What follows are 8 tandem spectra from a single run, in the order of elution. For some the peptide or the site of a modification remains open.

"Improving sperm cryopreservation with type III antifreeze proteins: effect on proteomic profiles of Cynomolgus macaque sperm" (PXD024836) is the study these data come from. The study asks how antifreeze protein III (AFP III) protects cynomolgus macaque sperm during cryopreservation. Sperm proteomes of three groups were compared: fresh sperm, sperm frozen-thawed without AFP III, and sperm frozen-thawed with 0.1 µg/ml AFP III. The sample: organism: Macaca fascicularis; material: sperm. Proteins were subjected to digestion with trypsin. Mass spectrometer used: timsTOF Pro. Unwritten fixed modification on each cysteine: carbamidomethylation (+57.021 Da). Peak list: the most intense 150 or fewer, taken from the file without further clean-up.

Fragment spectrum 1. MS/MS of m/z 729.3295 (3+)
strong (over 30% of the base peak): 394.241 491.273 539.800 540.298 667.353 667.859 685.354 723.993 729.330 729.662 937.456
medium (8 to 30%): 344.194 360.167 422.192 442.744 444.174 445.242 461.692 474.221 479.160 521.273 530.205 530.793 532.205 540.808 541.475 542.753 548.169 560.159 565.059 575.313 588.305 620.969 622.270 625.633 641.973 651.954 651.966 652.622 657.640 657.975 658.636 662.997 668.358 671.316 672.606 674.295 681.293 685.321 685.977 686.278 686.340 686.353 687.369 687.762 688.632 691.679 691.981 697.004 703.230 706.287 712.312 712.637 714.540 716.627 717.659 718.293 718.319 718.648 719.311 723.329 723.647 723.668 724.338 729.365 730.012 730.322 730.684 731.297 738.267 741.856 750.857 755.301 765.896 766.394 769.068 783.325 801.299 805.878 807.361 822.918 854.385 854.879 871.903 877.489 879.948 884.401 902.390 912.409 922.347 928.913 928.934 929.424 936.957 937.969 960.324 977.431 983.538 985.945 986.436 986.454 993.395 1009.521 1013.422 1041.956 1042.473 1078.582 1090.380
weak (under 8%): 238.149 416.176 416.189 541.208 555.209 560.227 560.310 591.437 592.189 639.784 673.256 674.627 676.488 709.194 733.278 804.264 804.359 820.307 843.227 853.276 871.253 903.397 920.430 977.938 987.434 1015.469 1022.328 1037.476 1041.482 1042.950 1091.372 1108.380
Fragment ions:
y5	588.305
y6	685.354
y8 2+	442.744
y9 2+	491.273
y10	1078.582
y10 2+	539.800
y11 2+	575.313
y13 2+	667.353
y14 2+	750.857
y16 2+	871.903
y17 2+	928.934
y18 2+	985.945
b4	444.174
b6	686.278
b7	853.276
b10	1108.380
y4-NH3	474.221
y10-H2O 2+	530.793
y14-H2O 2+	741.856
y15-H3PO4 2+	765.896
y15-H2O 2+	805.878
y16-H3PO4 2+	822.918
y17-H3PO4 2+	879.948
y17-NH3 2+	920.430
y18-H3PO4 2+	936.957
y18-NH3 2+	977.431
b7-H3PO4	755.301
b10-H2O	1090.380
parent-H2O 3+	723.329
parent-NH3 3+	723.647
parent 3+	729.330
int(PPAK)	394.241
y10 2+ iso1	540.298
y13 2+ iso1	667.859
y13 2+ iso2	668.358
parent-H2O 3+ iso1	723.668
parent 3+ iso1	729.662
y15-H3PO4 2+ iso1	766.394
y18-NH3 2+ iso1	977.938
y18 2+ iso1	986.454
Proposed peptide: NTNNNQS[Phospho]PSAPPAKPPSTQR
Confidence: 0.98
Formula: C86H141N30O35P; Precursor error: -11.3 ppm; Cleavages seen: 11 of 19; Order not fixed by the main ion series: N1-T2, N5-Q6, P8-S9, A13-K14, P16-R20

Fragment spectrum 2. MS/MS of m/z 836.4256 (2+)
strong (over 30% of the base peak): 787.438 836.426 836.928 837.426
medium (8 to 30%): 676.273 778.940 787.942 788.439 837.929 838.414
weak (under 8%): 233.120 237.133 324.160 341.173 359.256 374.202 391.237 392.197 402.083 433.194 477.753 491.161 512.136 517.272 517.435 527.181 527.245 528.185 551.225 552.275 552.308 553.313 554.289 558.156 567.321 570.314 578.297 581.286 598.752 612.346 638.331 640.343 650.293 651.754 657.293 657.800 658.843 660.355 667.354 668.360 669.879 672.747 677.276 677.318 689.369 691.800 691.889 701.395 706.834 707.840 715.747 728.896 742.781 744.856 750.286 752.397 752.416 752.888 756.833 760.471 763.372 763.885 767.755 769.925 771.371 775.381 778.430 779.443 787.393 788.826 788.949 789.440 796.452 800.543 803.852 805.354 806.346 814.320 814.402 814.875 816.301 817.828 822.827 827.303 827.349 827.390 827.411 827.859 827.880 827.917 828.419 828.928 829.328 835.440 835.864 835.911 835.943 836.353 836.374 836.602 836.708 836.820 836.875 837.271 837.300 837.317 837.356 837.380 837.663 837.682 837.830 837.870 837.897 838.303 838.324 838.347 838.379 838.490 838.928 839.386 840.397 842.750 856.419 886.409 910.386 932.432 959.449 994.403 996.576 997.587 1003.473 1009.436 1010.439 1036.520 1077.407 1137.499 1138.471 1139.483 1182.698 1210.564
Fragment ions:
y3	359.256
y9	996.576
b2	237.133
b3	324.160
b4	491.161
b6	676.273
b8	886.409
b12 2+	657.293
b13 2+	706.834
b14 2+	763.372
b6-H3PO4	578.297
b11-H2O 2+	598.752
parent-H3PO4 2+	787.438
parent-H2O 2+	827.411
parent 2+	836.426
int(PACVVL)	640.343
b12 2+ iso1	657.800
b6 iso1	677.276
parent-H3PO4 2+ iso1	787.942
parent-H3PO4 2+ iso2	788.439
parent-H2O 2+ iso1	827.917
parent-H2O 2+ iso2	828.419
y9 iso1	997.587
Proposed peptide: VHSS[Phospho]GKPIPACVVLK
Confidence: 0.70
Alternatives: VHS[Phospho]SGKPIPACVVLK - 0.25
The doubt is over which residue is modified.

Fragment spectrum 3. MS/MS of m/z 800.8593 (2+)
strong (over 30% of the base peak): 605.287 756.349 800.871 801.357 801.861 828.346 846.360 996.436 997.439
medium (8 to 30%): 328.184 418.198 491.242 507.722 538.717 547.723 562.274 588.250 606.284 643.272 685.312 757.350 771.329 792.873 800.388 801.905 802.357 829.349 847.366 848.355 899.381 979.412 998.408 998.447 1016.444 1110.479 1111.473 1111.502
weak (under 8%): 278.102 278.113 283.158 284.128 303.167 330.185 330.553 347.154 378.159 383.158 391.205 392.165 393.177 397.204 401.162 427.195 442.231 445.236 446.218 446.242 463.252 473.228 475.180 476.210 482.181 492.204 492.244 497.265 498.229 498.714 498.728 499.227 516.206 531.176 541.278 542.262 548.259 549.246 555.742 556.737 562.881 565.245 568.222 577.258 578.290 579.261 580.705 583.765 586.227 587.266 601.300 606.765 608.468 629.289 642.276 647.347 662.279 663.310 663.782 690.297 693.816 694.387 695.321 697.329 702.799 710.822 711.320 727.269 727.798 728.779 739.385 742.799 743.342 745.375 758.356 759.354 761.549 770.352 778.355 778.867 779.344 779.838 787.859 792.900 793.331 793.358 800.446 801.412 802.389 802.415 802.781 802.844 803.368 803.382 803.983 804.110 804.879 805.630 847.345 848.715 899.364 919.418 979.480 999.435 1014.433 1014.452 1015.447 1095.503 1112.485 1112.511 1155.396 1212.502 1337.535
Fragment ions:
y3	418.198
y5	643.272
y6	771.329
y7	828.346
y8	899.381
y9	996.436
y10	1110.479
y10 2+	555.742
y12 2+	693.816
b3	328.184
b4	491.242
b5	605.287
y9-NH3	979.412
b4-H2O	473.228
b6-NH3	685.312
b7-NH3	756.349
a4	463.252
b4 iso1	492.244
b7-NH3 iso1	757.350
b7-NH3 iso2	758.356
y7 iso1	829.349
y9 iso1	997.439
y9 iso2	998.447
Proposed peptide: VDLYNPAGQQD[Dehydrated]QDR
Confidence: 0.85
Formula: C67H101N21O25; Precursor error: -14.8 ppm; Cleavages seen: 9 of 13; Order not fixed by the main ion series: V1-D2, Q10-D11, Q12-R14

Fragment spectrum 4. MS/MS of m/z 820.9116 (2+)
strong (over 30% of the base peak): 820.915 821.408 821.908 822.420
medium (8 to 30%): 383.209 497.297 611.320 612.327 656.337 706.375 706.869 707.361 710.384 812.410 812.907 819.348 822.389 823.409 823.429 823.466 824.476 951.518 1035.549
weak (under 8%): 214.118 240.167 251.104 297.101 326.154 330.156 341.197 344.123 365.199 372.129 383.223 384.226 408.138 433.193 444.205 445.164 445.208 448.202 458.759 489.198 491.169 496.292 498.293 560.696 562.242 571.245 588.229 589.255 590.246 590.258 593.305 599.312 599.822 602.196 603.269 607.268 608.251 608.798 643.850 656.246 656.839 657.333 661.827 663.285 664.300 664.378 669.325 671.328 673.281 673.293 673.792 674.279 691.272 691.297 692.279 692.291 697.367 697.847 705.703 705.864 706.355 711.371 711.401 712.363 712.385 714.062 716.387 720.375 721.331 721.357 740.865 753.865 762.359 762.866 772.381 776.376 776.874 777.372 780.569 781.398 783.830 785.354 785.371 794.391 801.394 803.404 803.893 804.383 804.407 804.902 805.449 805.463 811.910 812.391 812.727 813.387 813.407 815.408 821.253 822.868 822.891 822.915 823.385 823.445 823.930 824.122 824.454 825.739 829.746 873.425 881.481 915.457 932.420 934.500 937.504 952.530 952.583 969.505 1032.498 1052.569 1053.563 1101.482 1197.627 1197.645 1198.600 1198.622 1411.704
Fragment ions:
y3	383.209
y4	496.292
y5	611.320
y6	710.384
y7	823.466
y8	951.518
y10	1197.627
y10 2+	599.312
y11 2+	656.337
y12 2+	705.864
b3	330.156
b4	444.205
b5	607.268
y3-H2O	365.199
y5-H2O	593.305
y7-H2O	805.463
y8-NH3	934.500
y12-NH3 2+	697.367
b5-H2O	589.255
b5-NH3	590.246
b6-NH3	673.281
parent-H2O 2+	811.910
parent-NH3 2+	812.410
parent 2+	820.915
int(NYT[Dehydrated]Q)	489.198
y5 iso1	612.327
y11 2+ iso1	656.839
b6-NH3 iso1	674.279
parent-NH3 2+ iso1	812.907
parent-NH3 2+ iso2	813.407
y10 iso1	1198.622
Proposed peptide: TEVNYT[Dehydrated]QLVDLHAR
Confidence: 0.85
Formula: C72H113N21O23; Precursor error: -14.1 ppm; Cleavages seen: 10 of 13; Order not fixed by the main ion series: T1-E2, H12-R14

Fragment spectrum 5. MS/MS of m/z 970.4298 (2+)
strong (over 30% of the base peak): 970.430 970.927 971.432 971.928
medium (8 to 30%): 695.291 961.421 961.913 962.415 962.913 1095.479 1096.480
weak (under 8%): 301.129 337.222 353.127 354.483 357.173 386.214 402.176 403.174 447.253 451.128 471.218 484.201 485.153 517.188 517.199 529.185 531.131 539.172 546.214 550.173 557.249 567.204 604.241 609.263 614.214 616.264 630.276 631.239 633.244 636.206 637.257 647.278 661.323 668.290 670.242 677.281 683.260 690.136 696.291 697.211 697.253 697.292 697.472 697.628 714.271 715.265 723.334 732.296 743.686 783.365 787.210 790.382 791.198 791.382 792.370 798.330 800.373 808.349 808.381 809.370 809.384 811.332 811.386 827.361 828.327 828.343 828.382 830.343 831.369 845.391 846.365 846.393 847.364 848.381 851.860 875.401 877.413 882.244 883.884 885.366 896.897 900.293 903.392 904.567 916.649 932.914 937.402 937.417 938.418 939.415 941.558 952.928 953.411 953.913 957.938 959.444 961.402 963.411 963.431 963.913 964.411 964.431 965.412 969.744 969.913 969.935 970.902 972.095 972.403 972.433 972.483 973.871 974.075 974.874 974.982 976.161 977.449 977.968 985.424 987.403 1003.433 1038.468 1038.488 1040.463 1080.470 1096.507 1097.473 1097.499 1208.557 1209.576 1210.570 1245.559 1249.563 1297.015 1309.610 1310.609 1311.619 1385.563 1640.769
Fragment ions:
y5	695.291
y6	808.381
y7	937.417
y8	1038.468
y9	1095.479
y10	1208.557
y11	1309.610
b2	301.129
b3	402.176
b4	517.199
b5	631.239
b6	732.296
b7	845.391
b9	1003.433
b11	1245.559
y5-H2O	677.281
y6-H2O	790.382
y14-H2O 2+	811.386
b5-NH3	614.214
b6-H2O	714.271
b6-NH3	715.265
b7-H2O	827.361
b7-NH3	828.343
b8-NH3	885.366
b9-H2O	985.424
parent-H2O 2+	961.421
parent 2+	970.430
y5 iso1	696.291
y6 iso1	809.384
b7 iso1	846.393
y7 iso1	938.418
parent 2+ iso1	970.927
parent 2+ iso2	971.432
parent 2+ iso3	971.928
y9 iso1	1096.480
y11 iso1	1310.609
Proposed peptide: WNTDNTLGTEISW[Dioxidation]ENK
Confidence: 0.80

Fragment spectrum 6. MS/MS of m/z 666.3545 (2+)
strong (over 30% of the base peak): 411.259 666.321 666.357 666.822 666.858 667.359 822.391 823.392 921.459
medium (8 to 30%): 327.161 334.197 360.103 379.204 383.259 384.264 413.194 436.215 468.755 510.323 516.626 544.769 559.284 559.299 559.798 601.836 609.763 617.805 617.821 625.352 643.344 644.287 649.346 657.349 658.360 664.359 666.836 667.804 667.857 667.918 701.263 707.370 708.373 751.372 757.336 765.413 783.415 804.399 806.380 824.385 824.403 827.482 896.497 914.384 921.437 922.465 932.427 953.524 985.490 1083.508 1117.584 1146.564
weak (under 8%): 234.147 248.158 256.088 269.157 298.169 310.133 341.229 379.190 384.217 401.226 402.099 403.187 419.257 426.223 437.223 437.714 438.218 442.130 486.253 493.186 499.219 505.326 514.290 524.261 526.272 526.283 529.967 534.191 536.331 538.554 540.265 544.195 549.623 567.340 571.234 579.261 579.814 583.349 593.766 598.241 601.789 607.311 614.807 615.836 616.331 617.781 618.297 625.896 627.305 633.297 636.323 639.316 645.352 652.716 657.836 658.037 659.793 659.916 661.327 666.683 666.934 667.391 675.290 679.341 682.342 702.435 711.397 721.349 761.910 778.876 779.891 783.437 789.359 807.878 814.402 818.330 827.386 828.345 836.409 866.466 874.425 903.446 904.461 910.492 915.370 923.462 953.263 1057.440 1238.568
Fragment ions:
y2	248.158
y3	379.204
y4	436.215
y7	707.370
y8	822.391
y9	921.459
y11	1117.584
y11 2+	559.299
y12 2+	615.836
b3	298.169
b4	411.259
b5	510.323
b6	625.352
b8	783.415
b9	896.497
b10	953.524
y8-H2O	804.399
y8-NH3 2+	403.187
y9-H2O	903.446
y12-NH3 2+	607.311
b8-H2O	765.413
a4	383.259
parent-H2O 2+	657.349
parent-NH3 2+	657.836
parent 2+	666.357
a4 iso1	384.264
y7 iso1	708.373
y8 iso1	823.392
y9 iso1	922.465
y9 iso2	923.462
Proposed peptide: TLT[Dehydrated]IVDTGIGMTK
Confidence: 0.40
Alternatives: TLT[Dehydrated]LVDTGIGMTK - 0.40; T[Dehydrated]LTIVDTGIGMTK - 0.05

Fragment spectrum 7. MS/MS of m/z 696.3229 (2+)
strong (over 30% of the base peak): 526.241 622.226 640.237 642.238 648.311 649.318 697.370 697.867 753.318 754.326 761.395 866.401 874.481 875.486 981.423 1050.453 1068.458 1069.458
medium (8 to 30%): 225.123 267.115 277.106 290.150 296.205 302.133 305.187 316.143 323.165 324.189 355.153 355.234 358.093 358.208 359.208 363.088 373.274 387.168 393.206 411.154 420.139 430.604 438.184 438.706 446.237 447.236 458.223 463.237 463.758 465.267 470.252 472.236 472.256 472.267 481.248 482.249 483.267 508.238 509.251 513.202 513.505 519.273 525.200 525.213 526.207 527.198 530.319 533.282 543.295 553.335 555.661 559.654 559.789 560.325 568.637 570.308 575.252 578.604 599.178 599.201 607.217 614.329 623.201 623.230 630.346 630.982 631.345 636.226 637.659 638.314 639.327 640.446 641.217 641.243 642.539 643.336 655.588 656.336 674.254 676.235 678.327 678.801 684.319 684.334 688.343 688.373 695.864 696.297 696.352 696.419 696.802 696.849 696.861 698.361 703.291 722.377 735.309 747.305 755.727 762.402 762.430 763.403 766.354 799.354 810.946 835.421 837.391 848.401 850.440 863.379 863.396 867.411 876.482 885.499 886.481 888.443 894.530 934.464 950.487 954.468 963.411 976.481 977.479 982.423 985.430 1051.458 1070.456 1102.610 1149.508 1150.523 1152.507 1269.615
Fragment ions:
y3	438.184
y4	525.213
y5	640.237
y6	753.318
y7	866.401
y8	981.423
y9	1068.458
b2	225.123
b3	324.189
b5	526.241
b6	639.327
b9	954.468
y5-H2O	622.226
y6-H2O	735.309
y7-H2O	848.401
y8-H2O	963.411
y9-H2O	1050.453
y10-H2O	1149.508
b4-H2O	393.206
b5-H2O	508.238
int(VSD)	302.133
y5-H2O iso1	623.230
y5 iso1	641.243
y6 iso1	754.326
y7 iso1	867.411
y8 iso1	982.423
y9-H2O iso1	1051.458
y9 iso1	1069.458
y9 iso2	1070.456
Proposed peptide: [Glu->pyro-Glu]-EIVSDLIDSCMK
Confidence: 0.70

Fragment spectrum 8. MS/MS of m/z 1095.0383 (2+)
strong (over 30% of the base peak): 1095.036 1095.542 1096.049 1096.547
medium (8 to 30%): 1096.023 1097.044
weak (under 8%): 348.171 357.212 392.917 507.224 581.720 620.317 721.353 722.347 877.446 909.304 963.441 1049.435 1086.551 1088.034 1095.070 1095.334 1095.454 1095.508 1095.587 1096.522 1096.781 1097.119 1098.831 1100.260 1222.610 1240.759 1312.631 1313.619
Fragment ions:
y12	1312.631
b4	507.224
b6	721.353
b8	877.446
b11	1222.610
b18-H2O 2+	963.441
parent 2+	1095.036
Proposed peptide: [Formyl]-NLHNITGVLMTDSDFVSAVK
Confidence: 0.30